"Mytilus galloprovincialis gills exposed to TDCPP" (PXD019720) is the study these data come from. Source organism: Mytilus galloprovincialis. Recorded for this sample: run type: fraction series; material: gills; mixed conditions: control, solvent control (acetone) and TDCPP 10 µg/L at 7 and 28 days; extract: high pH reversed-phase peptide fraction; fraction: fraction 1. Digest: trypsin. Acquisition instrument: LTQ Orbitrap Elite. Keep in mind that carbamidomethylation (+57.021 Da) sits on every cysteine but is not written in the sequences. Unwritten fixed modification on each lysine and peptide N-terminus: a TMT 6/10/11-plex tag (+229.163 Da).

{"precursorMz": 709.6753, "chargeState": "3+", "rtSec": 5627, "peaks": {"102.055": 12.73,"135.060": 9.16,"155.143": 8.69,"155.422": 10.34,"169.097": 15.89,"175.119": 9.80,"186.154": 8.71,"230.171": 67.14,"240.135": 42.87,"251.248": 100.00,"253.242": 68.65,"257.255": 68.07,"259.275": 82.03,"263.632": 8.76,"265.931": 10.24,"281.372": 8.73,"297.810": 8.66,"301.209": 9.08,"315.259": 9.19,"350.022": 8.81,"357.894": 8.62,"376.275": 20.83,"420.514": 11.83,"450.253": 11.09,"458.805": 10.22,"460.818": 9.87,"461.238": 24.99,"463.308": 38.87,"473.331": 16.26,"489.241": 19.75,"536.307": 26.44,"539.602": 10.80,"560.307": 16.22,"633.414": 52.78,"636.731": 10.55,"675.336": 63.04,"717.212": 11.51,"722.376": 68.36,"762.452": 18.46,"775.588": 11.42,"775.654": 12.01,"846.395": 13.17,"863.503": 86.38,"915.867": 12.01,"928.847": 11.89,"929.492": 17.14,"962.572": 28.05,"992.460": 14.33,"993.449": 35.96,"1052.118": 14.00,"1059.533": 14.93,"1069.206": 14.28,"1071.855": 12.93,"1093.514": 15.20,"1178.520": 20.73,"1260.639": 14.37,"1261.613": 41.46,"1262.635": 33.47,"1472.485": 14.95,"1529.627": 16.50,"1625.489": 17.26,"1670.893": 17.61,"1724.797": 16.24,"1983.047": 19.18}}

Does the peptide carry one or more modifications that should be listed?
Negative.

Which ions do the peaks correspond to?
102.055 E immonium, 230.171 whole tag, 301.209 b1, 376.275 y1, 461.238 b2, 536.307 y2, 560.307 b3, 675.336 b4, 722.376 y4, 992.460 b7, 1178.520 b9

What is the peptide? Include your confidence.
{"ACVDTSEEGNLGECK": "almost certain"}